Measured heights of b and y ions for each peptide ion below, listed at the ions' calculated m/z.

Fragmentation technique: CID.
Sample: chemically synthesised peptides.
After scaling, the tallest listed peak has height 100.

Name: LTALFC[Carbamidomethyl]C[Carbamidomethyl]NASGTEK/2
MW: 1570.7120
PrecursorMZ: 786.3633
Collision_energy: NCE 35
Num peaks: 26
276.155 3 y2
286.176 11 b3
377.203 6 y3
399.260 11 b4
433.687 10 y8++
434.225 13 y4
513.703 8 y9++
521.257 23 y5
546.329 16 b5
587.237 18 y10++
592.294 16 y6
643.779 29 y11++
679.297 58 y12++
706.337 26 y7
729.821 23 y13++
866.367 39 y8
980.433 6 b8
1026.398 100 y9
1051.470 13 b9
1138.502 8 b10
1173.466 82 y10
1195.523 5 b11
1286.550 21 y11
1296.571 6 b12
1357.588 11 y12
1425.614 16 b13

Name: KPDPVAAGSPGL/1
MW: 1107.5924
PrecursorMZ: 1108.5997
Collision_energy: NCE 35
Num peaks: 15
341.182 2 b3
373.208 1 y4
438.235 1 b4
501.267 3 y6
537.303 8 b5
572.304 5 y7
608.340 13 b6
679.377 24 b7
736.399 15 b8
768.425 80 y9
823.431 100 b9
883.452 12 y10
920.484 5 b10
977.505 8 b11
980.505 8 y11

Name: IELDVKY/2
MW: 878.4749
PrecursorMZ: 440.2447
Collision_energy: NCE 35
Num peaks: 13
182.081 17 y1
243.134 59 b2
310.176 6 y2
349.708 4 b6++
356.218 6 b3
383.703 1 y6++
409.245 20 y3
471.245 12 b4
524.271 19 y4
570.313 11 b5
637.356 100 y5
698.408 16 b6
766.398 12 y6

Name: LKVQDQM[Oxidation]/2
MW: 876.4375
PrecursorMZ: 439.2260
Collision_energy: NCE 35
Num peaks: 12
166.053 18 y1
242.186 55 b2
294.112 12 y2
341.255 7 b3
356.703 1 b6++
409.139 50 y3
469.313 32 b4
537.197 9 y4
584.340 22 b5
636.266 100 y5
712.399 16 b6
764.361 4 y6

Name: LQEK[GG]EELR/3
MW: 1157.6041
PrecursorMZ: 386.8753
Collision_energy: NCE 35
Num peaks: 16
175.119 16 y1
209.126 3 y3++
242.150 74 b2
273.648 3 y4++
288.203 88 y2
307.169 55 b4++
371.193 73 b3
394.717 16 y5++
417.246 100 y3
436.211 22 b6++
459.238 98 y6++
492.753 5 b7++
523.267 87 y7++
546.288 58 y4
613.330 8 b4
742.373 4 b5

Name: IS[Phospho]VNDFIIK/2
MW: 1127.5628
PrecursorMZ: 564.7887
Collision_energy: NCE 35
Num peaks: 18
260.197 30 y2
281.090 24 b2
318.192 3 y5++
373.281 12 y3
375.213 11 y6++
380.158 10 b3
424.747 8 y7++
494.201 23 b4
508.247 16 y8++
520.349 100 y4
609.228 37 b5
635.376 25 y5
749.419 68 y6
756.296 2 b6
848.488 58 y7
869.380 4 b7
982.465 7 b8
1015.486 35 y8